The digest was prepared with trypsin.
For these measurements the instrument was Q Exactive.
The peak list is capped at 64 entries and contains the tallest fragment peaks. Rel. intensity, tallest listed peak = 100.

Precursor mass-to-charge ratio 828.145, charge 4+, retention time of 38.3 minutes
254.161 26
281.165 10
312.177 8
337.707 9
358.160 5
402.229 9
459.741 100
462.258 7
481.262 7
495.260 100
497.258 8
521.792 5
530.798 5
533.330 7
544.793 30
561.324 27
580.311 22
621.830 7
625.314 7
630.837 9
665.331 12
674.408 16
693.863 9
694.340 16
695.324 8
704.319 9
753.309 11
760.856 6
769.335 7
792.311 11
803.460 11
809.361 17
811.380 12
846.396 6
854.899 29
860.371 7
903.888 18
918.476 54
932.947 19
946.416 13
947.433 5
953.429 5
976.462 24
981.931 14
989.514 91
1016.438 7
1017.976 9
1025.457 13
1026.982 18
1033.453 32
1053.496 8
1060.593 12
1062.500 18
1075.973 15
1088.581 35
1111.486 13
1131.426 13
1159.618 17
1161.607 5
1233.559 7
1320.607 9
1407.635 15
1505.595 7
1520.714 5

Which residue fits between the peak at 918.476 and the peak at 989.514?
The observed gap, 71.038, agrees with the residue mass of alanine (A), 71.037.

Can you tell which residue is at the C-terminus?
It is arginine (R).

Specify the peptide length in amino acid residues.
31 residues long.

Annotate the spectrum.
| m/z | ion |
|---|---|
| 312.177 | y(2) +HR |
| 497.258 | y(4) +NA |
| 625.314 | y(5) +Q |
| 792.311 | y(6) +S[Phospho] |
| 1131.426 | y(9) +SHD |
| 1505.595 | y(13) |
| 753.309 | y(13)++ |
| 860.371 | y(15)++ +TL |
| 903.888 | y(16)++ +S |
| 953.429 | y(17)++ +V |
| 981.931 | y(18)++ +G |
| 1025.457 | y(19)++ +S |
| 1075.973 | y(20)++ +T |
| 1111.486 | y(21)++ +A |
| 254.161 | b(2) +RP |
| 462.258 | b(4) +HA |
| 561.324 | b(5) +V |
| 281.165 | b(5)++ |
| 674.408 | b(6) +I |
| 337.707 | b(6)++ |
| 402.229 | b(7)++ +E |
| 918.476 | b(8) +D |
| 459.741 | b(8)++ |
| 989.514 | b(9) +A |
| 495.260 | b(9)++ |
| 1088.581 | b(10) +V |
| 544.793 | b(10)++ |
| 1159.618 | b(11) +A |
| 580.311 | b(11)++ |
| 630.837 | b(12)++ +T |
| 694.340 | y(6)-H3PO4 |
| 809.361 | y(7)-H3PO4 |
| 946.416 | y(8)-H3PO4 |
| 1033.453 | y(9)-H3PO4 |
| 1233.559 | y(11)-H3PO4 |
| 1320.607 | y(12)-H3PO4 |
| 1407.635 | y(13)-H3PO4 |
| 704.319 | y(13)-H3PO4++ |
| 1520.714 | y(14)-H3PO4 |
| 760.856 | y(14)-H3PO4++ |
| 811.380 | y(15)-H3PO4++ |
| 854.899 | y(16)-H3PO4++ |
| 932.947 | y(18)-H3PO4++ |
| 1016.438 | y(19)-H2O++ |
| 1026.982 | y(20)-H3PO4++ |
| 1062.500 | y(21)-H3PO4++ |
| 621.830 | b(12)-H2O++ |
| 693.863 | b(14)-H2O++ |
| 533.330 | a(5) |
| 1060.593 | a(10) |
| 358.160 | int. IED |

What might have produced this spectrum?
- RPHAVIEDAVATSGVSTLSSTVSHDS[Phospho]QNAHR: 0.98

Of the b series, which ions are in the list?
b2, b4, b5, b6, b7, b8, b9, b10, b11 and b12.

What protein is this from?
mitogen-activated protein kinase kinase kinase (MAP3K5, A0A8C0M897), residues 1201 to 1231.

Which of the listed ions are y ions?
y2, y4, y5, y6, y9, y13, y15, y16, y17, y18, y19, y20 and y21.

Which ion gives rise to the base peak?
m/z 495.260 is identified as b(9)++, representing the first 9 residues (RPHAVIEDA), charge 2+.